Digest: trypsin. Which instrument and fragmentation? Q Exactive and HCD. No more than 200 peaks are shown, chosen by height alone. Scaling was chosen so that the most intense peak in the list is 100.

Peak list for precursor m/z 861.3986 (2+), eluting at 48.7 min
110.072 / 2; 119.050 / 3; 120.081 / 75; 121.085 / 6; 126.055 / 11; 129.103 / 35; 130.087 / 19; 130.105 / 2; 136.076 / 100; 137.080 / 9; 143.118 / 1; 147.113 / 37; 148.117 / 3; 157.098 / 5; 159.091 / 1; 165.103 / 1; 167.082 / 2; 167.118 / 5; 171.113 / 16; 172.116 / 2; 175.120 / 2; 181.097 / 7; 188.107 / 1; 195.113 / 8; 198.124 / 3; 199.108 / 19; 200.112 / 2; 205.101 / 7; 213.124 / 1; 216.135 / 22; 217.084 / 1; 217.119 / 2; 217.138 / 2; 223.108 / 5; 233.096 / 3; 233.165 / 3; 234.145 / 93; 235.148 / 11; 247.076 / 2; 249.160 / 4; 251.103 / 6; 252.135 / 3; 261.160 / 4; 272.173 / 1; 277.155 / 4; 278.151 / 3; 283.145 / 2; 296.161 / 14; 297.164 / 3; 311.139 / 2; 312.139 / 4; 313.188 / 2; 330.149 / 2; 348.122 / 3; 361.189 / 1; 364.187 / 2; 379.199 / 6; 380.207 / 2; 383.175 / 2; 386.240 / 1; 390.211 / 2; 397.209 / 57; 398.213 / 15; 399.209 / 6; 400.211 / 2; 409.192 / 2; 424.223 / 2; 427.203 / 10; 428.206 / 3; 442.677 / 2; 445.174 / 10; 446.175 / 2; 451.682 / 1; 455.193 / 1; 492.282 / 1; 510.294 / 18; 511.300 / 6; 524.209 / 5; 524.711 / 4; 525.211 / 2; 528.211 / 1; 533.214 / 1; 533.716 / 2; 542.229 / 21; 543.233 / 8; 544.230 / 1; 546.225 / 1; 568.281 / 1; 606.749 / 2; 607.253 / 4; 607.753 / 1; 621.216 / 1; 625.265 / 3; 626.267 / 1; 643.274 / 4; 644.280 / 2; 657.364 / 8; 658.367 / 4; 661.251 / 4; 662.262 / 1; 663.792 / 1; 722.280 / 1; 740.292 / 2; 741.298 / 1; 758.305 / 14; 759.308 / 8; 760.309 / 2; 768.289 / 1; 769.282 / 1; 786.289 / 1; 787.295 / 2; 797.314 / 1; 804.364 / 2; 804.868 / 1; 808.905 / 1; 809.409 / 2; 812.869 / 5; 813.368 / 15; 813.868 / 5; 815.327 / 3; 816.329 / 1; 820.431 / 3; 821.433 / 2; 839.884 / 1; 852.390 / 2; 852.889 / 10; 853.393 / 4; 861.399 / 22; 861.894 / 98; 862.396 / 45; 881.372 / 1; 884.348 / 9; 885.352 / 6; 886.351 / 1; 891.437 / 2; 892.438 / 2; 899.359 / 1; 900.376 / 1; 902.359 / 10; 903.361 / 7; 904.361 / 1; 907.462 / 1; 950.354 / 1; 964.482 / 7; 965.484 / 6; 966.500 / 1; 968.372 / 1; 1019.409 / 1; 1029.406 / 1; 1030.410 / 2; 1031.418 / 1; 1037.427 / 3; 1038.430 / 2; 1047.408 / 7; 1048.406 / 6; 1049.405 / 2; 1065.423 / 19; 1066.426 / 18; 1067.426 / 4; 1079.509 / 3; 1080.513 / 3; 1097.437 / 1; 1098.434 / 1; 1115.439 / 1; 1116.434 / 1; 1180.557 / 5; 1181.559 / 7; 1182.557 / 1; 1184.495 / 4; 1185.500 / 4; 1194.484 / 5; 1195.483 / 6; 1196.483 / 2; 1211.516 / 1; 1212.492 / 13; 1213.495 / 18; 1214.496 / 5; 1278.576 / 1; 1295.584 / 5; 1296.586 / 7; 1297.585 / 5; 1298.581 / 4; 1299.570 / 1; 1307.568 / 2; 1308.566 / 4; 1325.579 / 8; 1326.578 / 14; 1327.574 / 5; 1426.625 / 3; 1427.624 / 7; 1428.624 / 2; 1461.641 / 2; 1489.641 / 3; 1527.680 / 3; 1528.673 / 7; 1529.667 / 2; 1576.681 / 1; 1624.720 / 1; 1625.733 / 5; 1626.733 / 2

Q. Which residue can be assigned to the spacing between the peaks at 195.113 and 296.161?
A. A difference of 101.048 is observed; it matches threonine (T), residue mass 101.048.

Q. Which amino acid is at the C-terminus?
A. Residue: lysine (K).

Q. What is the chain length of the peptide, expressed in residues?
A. The peptide has 15 residues.

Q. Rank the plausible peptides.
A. PPTMDTDGSYFLYSK
Chance of being right: 0.99

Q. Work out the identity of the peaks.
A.
| m/z | ion |
|---|---|
| 136.076 | Imm-Y |
| 234.145 | y2+ |
| 120.081 | Imm-F |
| 397.209 | y3+ |
| 147.113 | y1+ |
| 129.103 | y1-H2O+ |
| 216.135 | y2-H2O+ |
| 542.229 | b5+ |
| 1065.423 | b10+ |
| 130.087 | y1-NH3+ |
| 199.108 | internal-PT |
| 1213.495 | b11+ isotope |
| 1066.426 | b10+ isotope |
| 510.294 | y4+ |
| 171.113 | internal-PT-CO |
| 398.213 | y3+ isotope |
| 758.305 | b7+ |
| 296.161 | b3+ |
| 1212.492 | b11+ |
| 235.148 | y2+ isotope |
| 902.359 | b9+ |
| 427.203 | b4+ |
| 445.174 | internal-PTMD |
| 137.080 | Imm-Y isotope |
| 884.348 | b9-H2O+ |
| 1325.579 | b12+ |
| 195.113 | b2+ |
| 543.233 | b5+ isotope |
| 759.308 | b7+ isotope |
| 657.364 | y5+ |
| 181.097 | internal-PT-H2O |
| 964.482 | y8+ |
| 1181.559 | y10+ isotope |
| 1296.586 | y11+ isotope |
| 903.361 | b9+ isotope |
| 1047.408 | b10-H2O+ |
| 205.101 | internal-TM-CO |
| 965.484 | y8+ isotope |
| 121.085 | Imm-F isotope |
| 251.103 | internal-SY |
| 1195.483 | b11-H2O+ isotope |
| 1048.406 | b10-H2O+ isotope |
| 379.199 | y3-H2O+ |
| 885.352 | b9-H2O+ isotope |
| 511.300 | y4+ isotope |
| 399.209 | a4+ |
| 167.118 | a2+ |
| 1180.557 | y10+ |
| 1214.496 | b11+ 2nd isotope |
| 1295.584 | y11+ |
| 812.869 | y14++ |
| 1297.585 | a12+ |
| 1194.484 | b11-H2O+ |
| 223.108 | internal-SY-CO |
| 643.274 | b6+ |
| 658.367 | y5+ isotope |
| 249.160 | internal-LY-CO |
| 1298.581 | a12+ isotope |
| 1067.426 | b10+ 2nd isotope |
| 261.160 | internal-FL |
| 1185.500 | a11+ isotope |
| 312.139 | internal-PTM-H2O |
| 1184.495 | a11+ |
| 277.155 | internal-LY |
| 661.251 | internal-PTMDTD |
| 1079.509 | y9+ |
| 233.165 | internal-FL-CO |
| 1037.427 | a10+ |
| 278.151 | b3-H2O+ |
| 1080.513 | y9+ isotope |
| 348.122 | internal-TMD |
| 1426.625 | y12+ |
| 233.096 | internal-TM |
| 428.206 | b4+ isotope |
| 1527.680 | y13+ |
| 820.431 | y6+ |
| 625.265 | b6-H2O+ |
| 148.117 | y1+ isotope |
| 297.164 | b3+ isotope |
| 815.327 | b8+ |
| 1038.430 | a10+ isotope |
| 311.139 | internal-YF |
| 130.105 | y1-H2O+ isotope |
| 409.192 | b4-H2O+ |
| 740.292 | b7-H2O+ |
| 217.119 | y2-NH3+ |
| 446.175 | internal-PTMD isotope |
| 644.280 | b6+ isotope |
| 200.112 | internal-PT isotope |
| 330.149 | internal-PTM |
| 364.187 | internal-LYS |
| 217.138 | y2-H2O+ isotope |
| 424.223 | internal-YFL |
| 852.390 | prec-H2O++ |
| 172.116 | internal-PT-CO isotope |
| 821.433 | y6+ isotope |
| 1307.568 | b12-H2O+ |
| 283.145 | internal-YF-CO |
| 247.076 | internal-MD |
| 400.211 | a4+ isotope |
| 760.309 | b7+ 2nd isotope |
| 1196.483 | b11-H2O+ 2nd isotope |
| 1049.405 | b10-H2O+ 2nd isotope |
| 380.207 | y3-H2O+ isotope |
| 904.361 | b9+ 2nd isotope |
| 1624.720 | y14+ |
| 1182.557 | y10+ 2nd isotope |
| 217.084 | internal-DT |
| 546.225 | internal-PTMDT |
| 886.351 | b9-H2O+ 2nd isotope |
| 741.298 | b7-H2O+ isotope |
| 626.267 | b6-H2O+ isotope |
| 492.282 | y4-H2O+ |
| 907.462 | y7+ |
| 455.193 | internal-GSYF |
| 797.314 | b8-H2O+ |
| 816.329 | b8+ isotope |

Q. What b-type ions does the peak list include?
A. b2, b3, b4, b5, b6, b7, b8, b9, b10, b11 and b12.

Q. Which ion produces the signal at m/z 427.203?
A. At m/z 427.203 the ion is b4+, which denotes the first 4 residues (PPTM), charge 1+.